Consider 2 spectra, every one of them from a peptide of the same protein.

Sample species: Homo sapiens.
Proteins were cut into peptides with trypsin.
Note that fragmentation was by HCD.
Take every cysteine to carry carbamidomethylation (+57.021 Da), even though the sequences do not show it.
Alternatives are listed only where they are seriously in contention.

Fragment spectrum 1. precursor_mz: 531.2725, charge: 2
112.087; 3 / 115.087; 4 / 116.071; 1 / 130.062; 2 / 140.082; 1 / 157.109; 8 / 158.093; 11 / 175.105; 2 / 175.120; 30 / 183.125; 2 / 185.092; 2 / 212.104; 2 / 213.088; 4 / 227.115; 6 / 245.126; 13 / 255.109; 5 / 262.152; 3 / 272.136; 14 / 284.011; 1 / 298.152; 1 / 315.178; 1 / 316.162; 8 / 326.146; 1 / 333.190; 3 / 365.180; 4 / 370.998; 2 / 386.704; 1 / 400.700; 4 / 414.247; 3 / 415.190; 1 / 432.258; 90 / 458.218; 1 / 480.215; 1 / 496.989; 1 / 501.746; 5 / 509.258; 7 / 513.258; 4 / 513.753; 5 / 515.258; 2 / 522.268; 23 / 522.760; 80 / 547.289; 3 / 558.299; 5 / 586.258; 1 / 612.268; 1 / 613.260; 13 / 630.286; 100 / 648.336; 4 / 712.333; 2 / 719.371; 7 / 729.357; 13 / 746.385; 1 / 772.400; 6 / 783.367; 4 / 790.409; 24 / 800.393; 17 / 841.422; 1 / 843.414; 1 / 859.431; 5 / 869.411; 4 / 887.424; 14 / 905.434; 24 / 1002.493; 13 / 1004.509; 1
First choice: RDAATDVASR
Estimated confidence: 0.99
Could also be: n/a
Peak annotations:
immonium R-NH3	112.087
y1-H2O	157.109
y1-NH3	158.093
y1	175.120
y2-NH3	245.126
b2-NH3	255.109
y2	262.152
b2	272.136
a3	315.178
y3-NH3	316.162
b3-NH3	326.146
y3	333.190
b7++	365.180
y8-H2O++	386.704
b8++	400.700
y4-H2O	414.247
y4	432.258
b5	515.258
precursor-H2O++	522.268
precursor-NH3++	522.760
y5	547.289
b6-NH3	613.260
b6	630.286
y6	648.336
b7-NH3	712.333
y7	719.371
b7	729.357
y8-H2O	772.400
b8-NH3	783.367
y8	790.409
b8	800.393
a9	859.431
b9-H2O	869.411
b9	887.424
y9	905.434

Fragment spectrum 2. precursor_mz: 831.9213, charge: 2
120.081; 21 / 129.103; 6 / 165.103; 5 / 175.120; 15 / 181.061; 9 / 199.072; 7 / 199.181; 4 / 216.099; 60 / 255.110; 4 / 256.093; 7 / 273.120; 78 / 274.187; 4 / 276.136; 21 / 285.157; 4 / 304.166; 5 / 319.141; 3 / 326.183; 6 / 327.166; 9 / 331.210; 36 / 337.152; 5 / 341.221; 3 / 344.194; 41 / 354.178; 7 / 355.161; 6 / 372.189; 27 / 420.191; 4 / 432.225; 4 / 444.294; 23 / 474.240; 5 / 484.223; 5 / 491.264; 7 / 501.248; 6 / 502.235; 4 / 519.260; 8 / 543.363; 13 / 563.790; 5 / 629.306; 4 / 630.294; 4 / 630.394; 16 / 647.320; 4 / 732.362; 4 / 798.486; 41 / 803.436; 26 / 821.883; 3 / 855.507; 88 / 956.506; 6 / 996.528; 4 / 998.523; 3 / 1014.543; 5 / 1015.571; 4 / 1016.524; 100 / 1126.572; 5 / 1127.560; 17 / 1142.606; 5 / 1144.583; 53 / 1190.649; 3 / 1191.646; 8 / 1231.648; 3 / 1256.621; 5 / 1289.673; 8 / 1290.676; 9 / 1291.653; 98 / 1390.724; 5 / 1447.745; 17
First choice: SQGVFQ[+0.9840]CGPASVIGVR
Estimated confidence: 0.99
Could also be: n/a
Peak annotations:
immonium F	120.081
y1	175.120
b2-NH3	199.072
b2	216.099
b3-H2O	255.110
b3-NH3	256.093
b3	273.120
y2	274.187
internal QGV	285.157
internal GVF	304.166
y3	331.210
a4	344.194
b4-H2O	354.178
b4-NH3	355.161
b4	372.189
internal QGVF	432.225
y4	444.294
a5	491.264
b5-H2O	501.248
b5-NH3	502.235
b5	519.260
y5	543.363
y11-H2O++	563.790
b6-H2O	630.294
y6	630.394
y8	798.486
y9	855.507
y11-H2O	1126.572
y11-NH3	1127.560
y11	1144.583
y12	1291.653
y13	1390.724
y14	1447.745

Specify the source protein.
Protein-glutamine gamma-glutamyltransferase E (TGM3, Q08188).

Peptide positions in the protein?
RDAATDVASR (201-210), SQGVFQCGPASVIGVR (361-376).

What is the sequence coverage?
Sequence coverage: 26/693 residues, 4%.